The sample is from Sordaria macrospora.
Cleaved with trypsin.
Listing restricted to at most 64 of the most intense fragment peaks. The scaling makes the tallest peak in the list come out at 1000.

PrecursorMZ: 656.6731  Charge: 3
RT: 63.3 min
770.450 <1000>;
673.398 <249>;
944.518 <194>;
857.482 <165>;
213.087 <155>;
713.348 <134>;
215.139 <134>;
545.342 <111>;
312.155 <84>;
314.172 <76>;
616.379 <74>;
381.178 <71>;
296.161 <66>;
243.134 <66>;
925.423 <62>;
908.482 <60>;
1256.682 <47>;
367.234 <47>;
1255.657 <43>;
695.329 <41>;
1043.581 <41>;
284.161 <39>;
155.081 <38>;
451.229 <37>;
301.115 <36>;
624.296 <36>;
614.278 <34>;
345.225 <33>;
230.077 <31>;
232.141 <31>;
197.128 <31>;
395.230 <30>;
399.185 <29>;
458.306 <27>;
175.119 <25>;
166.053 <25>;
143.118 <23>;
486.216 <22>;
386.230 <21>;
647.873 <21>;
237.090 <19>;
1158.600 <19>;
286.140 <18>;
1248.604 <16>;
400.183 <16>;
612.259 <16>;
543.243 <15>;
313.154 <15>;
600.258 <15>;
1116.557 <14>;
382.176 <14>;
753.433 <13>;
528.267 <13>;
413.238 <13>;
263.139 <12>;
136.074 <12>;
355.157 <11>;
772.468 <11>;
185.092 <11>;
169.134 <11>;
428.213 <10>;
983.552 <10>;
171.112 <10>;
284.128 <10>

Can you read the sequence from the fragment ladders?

Since the precursor at m/z 656.6731 has charge 3+, its neutral mass is 1966.997 Da.

The y ladder begins at 19.018 (water plus a proton) and is read from the C-terminus:
y1 175.119: +156.101 = R
y2 232.141: +57.022 = G
y3 345.225: +113.084 = L/I
y4 458.306: +113.081 = L/I
y5 545.342: +87.036 = S
y6 616.379: +71.037 = A
y7 673.398: +57.019 = G
y8 770.450: +97.052 = P
y9 857.482: +87.032 = S
y10 944.518: +87.036 = S
y11 1043.581: +99.063 = V
y12 1158.600: +115.019 = D
y13 1255.657: +97.057 = P
The gap from the last y ion to the whole peptide (MH+) is 712.35, which corresponds to a gap (residues unknown)

b series, read from the N-terminus, starting from a proton (1.007):
b2 243.134: +242.127 = tentatively E + L/I, or K + N, order unknown
b3 314.172: +71.038 = A
b4 413.238: +99.066 = V
b5 528.267: +115.029 = D
b? 713.348: +185.081 = tentatively A + N, or G + Q, order unknown
b? 925.423: +212.075 = tentatively D + P, order unknown

So far the sequence reads [242.127]AVD[185.081]PDVSSPGASLLGR, with masses in place of the unread parts. Any L could be I.

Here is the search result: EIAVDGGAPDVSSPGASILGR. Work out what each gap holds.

242.127 Da is EI, whose residues add up to 242.127.
185.081 Da is GGA, whose residues add up to 185.080.
Whole peptide: calculated 1966.996 Da, measured 1966.997.

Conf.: near certain
Ion assignments:
| m/z | ion |
|---|---|
| 143.118 | int AV-CO |
| 155.081 | int PG |
| 171.112 | int AV |
| 175.119 | y1 |
| 185.092 | int SP |
| 213.087 | int PD |
| 215.139 | a2 |
| 230.077 | int DGG |
| 232.141 | y2 |
| 243.134 | b2 |
| 286.140 | int AVD |
| 296.161 | b3-H2O |
| 301.115 | int DGGA |
| 312.155 | int PDV |
| 314.172 | b3 |
| 345.225 | y3 |
| 395.230 | b4-H2O |
| 399.185 | int PDVS |
| 413.238 | b4 |
| 458.306 | y4 |
| 486.216 | int PDVSS |
| 528.267 | b5 |
| 545.342 | y5 |
| 616.379 | y6 |
| 624.296 | b7-H2O |
| 673.398 | y7 |
| 695.329 | b8-H2O |
| 713.348 | b8 |
| 753.433 | y8-NH3 |
| 770.450 | y8 |
| 857.482 | y9 |
| 925.423 | b10 |
| 944.518 | y10 |
| 1043.581 | y11 |
| 1158.600 | y12 |
| 1255.657 | y13 |